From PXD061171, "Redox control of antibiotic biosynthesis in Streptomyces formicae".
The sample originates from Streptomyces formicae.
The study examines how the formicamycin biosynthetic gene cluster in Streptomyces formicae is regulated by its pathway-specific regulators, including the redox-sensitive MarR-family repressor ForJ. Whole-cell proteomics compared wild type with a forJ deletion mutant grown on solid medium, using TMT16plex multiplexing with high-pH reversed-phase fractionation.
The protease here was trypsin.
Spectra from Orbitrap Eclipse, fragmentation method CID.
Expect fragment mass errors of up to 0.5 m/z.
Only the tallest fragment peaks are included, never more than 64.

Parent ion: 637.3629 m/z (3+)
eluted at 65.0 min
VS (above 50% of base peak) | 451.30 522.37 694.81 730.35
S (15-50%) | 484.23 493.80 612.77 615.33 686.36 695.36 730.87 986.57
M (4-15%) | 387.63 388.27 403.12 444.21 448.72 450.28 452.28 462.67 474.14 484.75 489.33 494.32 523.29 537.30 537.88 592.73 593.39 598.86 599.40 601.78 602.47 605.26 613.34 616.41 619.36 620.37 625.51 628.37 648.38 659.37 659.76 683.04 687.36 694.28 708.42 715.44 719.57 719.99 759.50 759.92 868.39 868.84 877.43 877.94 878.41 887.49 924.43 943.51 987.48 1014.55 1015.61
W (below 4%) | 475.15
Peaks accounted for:
- y1 +K[TMTpro], 451.30
- y2 +A, 522.37
- y3 +A, 593.39
- y4 +D, 708.42
- y6 +SE, 924.43
- y6++, 462.67
- b3 +[TMTpro]-TDV, 620.37
- b6 +GPL, 887.49
- b6++, 444.21
- b7 +V, 986.57
- b7++, 493.80
- b8++ +S, 537.30
- b9++ +E, 601.78
- b11++ +DA, 694.81
- b12++ +A, 730.35
- b7-H2O++, 484.75
- b4-H2O or b10++, 659.37
- y1 M+1, 452.28
- y2 M+1, 523.29
- b7 M+1, 987.48
Rank 1: [TMTpro]-TDVGPLVSEDAAK[TMTpro], 99%
Modifications: a TMTpro tag on the N-terminus and a TMTpro tag on K13
Monoisotopic mass: 1909.0654 Da
Mass error: +0.8 ppm
Explained intensity: 50%
From protein: Aldehyde dehydrogenase family protein (KY5_5834, A0A291QGX0)
Organism: Streptomyces formicae
Residues the ladder does not order: T1-V3, G4-L6